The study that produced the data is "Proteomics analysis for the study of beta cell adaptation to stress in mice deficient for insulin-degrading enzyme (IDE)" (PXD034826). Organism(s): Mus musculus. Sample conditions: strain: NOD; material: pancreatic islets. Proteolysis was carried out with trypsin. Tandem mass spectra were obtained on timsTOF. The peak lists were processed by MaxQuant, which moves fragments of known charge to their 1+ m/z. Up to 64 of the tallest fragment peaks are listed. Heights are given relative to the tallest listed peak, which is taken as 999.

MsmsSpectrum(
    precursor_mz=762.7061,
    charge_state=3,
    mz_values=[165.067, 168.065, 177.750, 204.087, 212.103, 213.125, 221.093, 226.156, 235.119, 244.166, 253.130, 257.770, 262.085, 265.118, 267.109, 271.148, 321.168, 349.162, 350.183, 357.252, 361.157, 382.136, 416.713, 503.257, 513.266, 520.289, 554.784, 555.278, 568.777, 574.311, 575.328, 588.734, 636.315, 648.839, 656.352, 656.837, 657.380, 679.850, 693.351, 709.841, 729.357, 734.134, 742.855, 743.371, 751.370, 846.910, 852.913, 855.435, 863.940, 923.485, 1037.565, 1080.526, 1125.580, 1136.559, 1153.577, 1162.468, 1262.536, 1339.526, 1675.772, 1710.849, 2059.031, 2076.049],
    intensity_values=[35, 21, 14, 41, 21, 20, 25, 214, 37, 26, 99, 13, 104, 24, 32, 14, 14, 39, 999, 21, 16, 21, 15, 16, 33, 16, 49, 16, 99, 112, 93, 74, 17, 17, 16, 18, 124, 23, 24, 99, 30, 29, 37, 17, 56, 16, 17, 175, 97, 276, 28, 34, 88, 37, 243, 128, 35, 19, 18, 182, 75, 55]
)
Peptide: unknown